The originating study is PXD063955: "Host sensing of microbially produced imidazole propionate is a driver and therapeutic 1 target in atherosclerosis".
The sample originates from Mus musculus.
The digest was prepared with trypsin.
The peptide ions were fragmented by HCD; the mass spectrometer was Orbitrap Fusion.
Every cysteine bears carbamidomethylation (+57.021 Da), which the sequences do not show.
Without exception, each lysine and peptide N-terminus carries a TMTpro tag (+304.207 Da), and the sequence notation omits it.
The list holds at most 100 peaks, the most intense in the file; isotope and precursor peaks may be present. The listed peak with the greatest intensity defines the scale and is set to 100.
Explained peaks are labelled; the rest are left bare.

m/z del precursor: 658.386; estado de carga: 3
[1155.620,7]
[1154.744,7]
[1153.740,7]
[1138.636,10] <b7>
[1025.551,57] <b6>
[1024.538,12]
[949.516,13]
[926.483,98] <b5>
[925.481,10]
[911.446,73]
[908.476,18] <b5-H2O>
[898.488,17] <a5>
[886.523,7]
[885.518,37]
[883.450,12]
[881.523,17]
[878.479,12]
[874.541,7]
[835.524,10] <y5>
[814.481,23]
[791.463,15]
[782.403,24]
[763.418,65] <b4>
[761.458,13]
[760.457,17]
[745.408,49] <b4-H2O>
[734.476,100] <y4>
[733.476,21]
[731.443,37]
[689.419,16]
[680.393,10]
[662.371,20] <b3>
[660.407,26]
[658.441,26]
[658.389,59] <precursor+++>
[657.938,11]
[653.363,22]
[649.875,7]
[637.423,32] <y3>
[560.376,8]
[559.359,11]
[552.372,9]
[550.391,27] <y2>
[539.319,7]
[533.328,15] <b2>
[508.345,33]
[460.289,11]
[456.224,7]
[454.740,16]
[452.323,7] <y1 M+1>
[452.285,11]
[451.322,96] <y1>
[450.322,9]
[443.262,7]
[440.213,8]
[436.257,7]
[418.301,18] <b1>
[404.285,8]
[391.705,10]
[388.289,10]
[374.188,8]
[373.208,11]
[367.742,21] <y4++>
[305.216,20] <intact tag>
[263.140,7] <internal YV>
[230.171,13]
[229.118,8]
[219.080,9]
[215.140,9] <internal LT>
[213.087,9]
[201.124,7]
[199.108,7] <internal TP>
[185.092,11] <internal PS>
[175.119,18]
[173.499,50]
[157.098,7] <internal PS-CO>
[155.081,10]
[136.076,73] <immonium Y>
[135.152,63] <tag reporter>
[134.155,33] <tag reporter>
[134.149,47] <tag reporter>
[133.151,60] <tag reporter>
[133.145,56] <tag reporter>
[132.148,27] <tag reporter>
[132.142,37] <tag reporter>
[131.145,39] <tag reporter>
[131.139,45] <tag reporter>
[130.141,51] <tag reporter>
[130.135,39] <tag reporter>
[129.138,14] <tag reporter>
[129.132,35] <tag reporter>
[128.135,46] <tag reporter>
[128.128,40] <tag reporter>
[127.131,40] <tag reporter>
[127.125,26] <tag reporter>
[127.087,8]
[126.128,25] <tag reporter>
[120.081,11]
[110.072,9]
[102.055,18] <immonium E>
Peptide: IDETYVLTPSVK
Confidence in the match: 0.99
Other possibilities: none found
Modifications: only the fixed ones
Cleavages seen: 11 of 11
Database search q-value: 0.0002
Precursor neutral mass: 1972.136 Da
Order taken from the database: none
Likely co-fragmented peptide: FSNEEIAM(ox)ATVTALR (3+), giving 175.119: y1 | 460.289: y4 | 539.319: b2 | 559.359: y5 | 653.363: b3 | 660.407: y6 | 731.443: y7 | 782.403: b4 | 878.479: y8 | 911.446: b5 | 949.516: y9